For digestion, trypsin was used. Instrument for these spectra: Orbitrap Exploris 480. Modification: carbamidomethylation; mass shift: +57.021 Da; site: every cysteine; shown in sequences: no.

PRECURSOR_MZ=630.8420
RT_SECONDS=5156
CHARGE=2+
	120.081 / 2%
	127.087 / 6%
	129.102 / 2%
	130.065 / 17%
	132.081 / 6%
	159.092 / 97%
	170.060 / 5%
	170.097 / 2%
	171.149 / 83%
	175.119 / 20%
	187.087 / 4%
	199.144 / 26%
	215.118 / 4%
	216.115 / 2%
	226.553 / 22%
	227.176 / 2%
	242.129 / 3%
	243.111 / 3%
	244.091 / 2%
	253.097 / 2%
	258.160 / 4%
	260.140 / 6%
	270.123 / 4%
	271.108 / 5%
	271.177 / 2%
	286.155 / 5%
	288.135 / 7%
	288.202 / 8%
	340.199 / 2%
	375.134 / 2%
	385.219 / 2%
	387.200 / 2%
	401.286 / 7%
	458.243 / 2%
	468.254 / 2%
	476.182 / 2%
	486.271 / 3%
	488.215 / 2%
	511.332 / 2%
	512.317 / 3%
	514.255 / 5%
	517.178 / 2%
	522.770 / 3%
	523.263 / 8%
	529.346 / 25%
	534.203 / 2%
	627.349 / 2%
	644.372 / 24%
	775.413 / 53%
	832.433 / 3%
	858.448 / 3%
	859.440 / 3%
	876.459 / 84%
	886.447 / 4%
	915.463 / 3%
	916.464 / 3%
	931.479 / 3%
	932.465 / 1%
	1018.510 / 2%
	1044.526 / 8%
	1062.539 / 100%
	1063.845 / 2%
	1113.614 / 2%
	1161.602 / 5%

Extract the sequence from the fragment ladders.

The precursor has m/z 630.8420 and charge 2+, which gives a neutral mass of 1259.669 Da.

y series, C-terminal residue first, counted from water plus a proton (19.018):
y1 175.119: +156.101 = R
y2 288.202: +113.083 = L/I
y3 401.286: +113.084 = L/I
y4 529.346: +128.060 = Q
y5 644.372: +115.026 = D
y6 775.413: +131.041 = M
y7 876.459: +101.046 = T
y8 1062.539: +186.080 = W
y9 1161.602: +99.063 = V
From the last y ion up to MH+: 99.07 = V

b ladder, read from the N-terminal end, beginning with a proton (1.007):
b2 199.144: +198.137 = maybe V + V
b3 385.219: +186.075 = W
b4 486.271: +101.052 = T

The spectrum is assigned to VVWTMDQILR, calculated mass 1259.670 Da. Caveat: nothing in these steps tells L from I.

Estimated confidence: 0.99
Annotation: 1062.539 [y8+] | 159.092 [imm. W] | 876.459 [y7+] | 171.149 [a2+] | 775.413 [y6+] | 199.144 [b2+] | 529.346 [y4+] | 644.372 [y5+] | 175.119 [y1+] | 1044.526 [y8-H2O+] | 288.202 [y2+] | 523.263 [y8-NH3++] | 288.135 [internal WT] | 401.286 [y3+] | 260.140 [internal WT-CO] | 1161.602 [y9+] | 286.155 [internal VW] | 270.123 [internal WT-H2O] | 258.160 [internal VW-CO] | 512.317 [y4-NH3+] | 859.440 [y7-NH3+] | 522.770 [y8-H2O++] | 858.448 [y7-H2O+] | 486.271 [b4+] | 385.219 [b3+] | 227.176 [internal IL] | 375.134 [internal MDQ] | 627.349 [y5-NH3+] | 488.215 [internal MDQI] | 476.182 [internal TMDQ] | 271.177 [y2-NH3+] | 534.203 [internal WTMD] | 244.091 [internal DQ] | 387.200 [internal VWT] | 511.332 [y4-H2O+]